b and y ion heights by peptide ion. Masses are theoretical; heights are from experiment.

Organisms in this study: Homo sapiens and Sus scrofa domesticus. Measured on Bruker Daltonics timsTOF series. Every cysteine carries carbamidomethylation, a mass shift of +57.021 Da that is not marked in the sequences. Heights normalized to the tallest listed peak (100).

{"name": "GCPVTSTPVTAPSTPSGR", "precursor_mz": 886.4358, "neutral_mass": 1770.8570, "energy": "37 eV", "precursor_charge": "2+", "ms2": [[1358.6910, 19, "y14"], [1170.6113, 20, "y12"], [1069.5636, 30, "y11"], [1000.4768, 43, "b10"], [873.4424, 43, "y9"], [772.3948, 9, "y8"], [703.3080, 100, "b7"], [701.3577, 68, "y7"], [604.3049, 41, "y6"], [602.2603, 50, "b6"], [517.2729, 45, "y5"], [515.2283, 49, "b5"], [416.2252, 64, "y4"], [315.1122, 93, "b3"]]}

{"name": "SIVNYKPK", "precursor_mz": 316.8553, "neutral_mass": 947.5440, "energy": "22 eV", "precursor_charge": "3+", "ms2": [[748.4352, 67, "y6"], [649.3668, 100, "y5"], [535.3239, 85, "y4"], [372.2605, 96, "y3"], [244.1656, 78, "y2"]]}

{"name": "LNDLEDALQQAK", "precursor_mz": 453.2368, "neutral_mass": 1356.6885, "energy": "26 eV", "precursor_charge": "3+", "ms2": [[1015.5419, 81, "y9"], [773.4152, 51, "y7"], [700.3148, 67, "b6"], [658.3882, 31, "y6"], [587.3511, 75, "y5"], [585.2878, 22, "b5"], [474.2671, 100, "y4"], [456.2453, 71, "b4"], [346.2085, 93, "y3"], [343.1612, 76, "b3"]]}

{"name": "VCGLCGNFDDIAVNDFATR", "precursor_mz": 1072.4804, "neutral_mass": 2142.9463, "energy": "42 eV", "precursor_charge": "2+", "ms2": [[1554.7183, 57, "y14"], [908.3753, 71, "b8"], [893.4476, 57, "y8"], [822.4105, 54, "y7"], [761.3069, 57, "b7"], [723.3420, 100, "y6"], [647.2640, 73, "b6"], [609.2991, 61, "y5"], [590.2425, 38, "b5"], [494.2722, 65, "y4"]]}

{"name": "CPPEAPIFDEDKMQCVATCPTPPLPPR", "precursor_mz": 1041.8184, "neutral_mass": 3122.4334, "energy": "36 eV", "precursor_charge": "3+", "ms2": [[1433.6823, 60, "y25++"], [1285.1160, 40, "y22++"], [1224.5205, 41, "b21++"], [1135.5929, 50, "y10"], [1045.4551, 47, "b18++"], [984.4786, 40, "y17++"], [676.4141, 39, "y6"], [555.2231, 39, "b5"], [484.1860, 100, "b4"], [437.7609, 81, "y8++"], [369.2245, 75, "y3"]]}

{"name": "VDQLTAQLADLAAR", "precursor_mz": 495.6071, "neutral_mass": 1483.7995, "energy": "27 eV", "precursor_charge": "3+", "ms2": [[756.3887, 92, "b7"], [729.4254, 94, "y7"], [616.3413, 63, "y6"], [545.3042, 71, "y5"], [456.2453, 52, "b4"], [430.2773, 95, "y4"], [343.1612, 100, "b3"]]}